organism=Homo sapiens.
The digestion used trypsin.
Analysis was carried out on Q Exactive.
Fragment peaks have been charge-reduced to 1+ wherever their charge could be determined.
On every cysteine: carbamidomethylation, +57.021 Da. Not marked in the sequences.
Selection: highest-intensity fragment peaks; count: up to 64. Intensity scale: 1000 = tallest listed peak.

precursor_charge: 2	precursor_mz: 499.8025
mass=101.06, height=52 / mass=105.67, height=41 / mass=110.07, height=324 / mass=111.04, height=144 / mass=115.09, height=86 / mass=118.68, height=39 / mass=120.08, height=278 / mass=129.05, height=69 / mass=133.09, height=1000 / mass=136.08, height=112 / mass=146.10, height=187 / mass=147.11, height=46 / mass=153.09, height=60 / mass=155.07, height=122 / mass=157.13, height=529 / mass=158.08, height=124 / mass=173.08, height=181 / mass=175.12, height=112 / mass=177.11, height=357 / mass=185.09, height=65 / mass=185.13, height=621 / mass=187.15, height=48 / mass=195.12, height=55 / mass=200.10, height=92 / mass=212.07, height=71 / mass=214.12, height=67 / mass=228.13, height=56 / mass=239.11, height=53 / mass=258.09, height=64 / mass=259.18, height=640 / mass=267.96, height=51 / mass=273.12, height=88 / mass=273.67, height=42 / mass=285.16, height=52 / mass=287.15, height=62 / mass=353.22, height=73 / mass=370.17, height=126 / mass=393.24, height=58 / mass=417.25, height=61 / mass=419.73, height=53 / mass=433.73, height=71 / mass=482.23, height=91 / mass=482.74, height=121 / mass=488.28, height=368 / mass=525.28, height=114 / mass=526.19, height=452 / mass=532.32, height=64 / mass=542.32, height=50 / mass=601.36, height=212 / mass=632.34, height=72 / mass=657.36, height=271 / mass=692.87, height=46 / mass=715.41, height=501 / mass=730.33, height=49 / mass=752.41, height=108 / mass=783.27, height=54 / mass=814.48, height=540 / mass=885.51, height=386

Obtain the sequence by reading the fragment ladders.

The neutral mass is 997.590 Da for the 2+ precursor at m/z 499.8025.

y series | from C-terminus | start H2O + H+ (19.018):
y1 175.12: +156.10 = R
y3 417.25: +242.13 = a gap that may be E + L/I, or K + N (this step gives no order)
y4 488.28: +71.03 = A
y5 601.36: +113.08 = L/I
y6 715.41: +114.05 = N
y7 814.48: +99.07 = V
y8 885.51: +71.03 = A
Remaining mass between the last y ion and MH+: 113.09 = L/I

Sequence with mass gaps: LAVNLA<242.13>R. Any L could be I.

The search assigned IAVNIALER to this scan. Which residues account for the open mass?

LE accounts for the 242.13 gap (calc. 242.127).
The peptide's calculated mass is 997.592 Da.

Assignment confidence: very strong, 99%
Ion assignments: 157.13 [a2] | 175.12 [y1] | 185.13 [b2] | 285.16 [internal-AVN] | 417.25 [y3] | 488.28 [y4] | 601.36 [y5] | 715.41 [y6] | 814.48 [y7] | 885.51 [y8]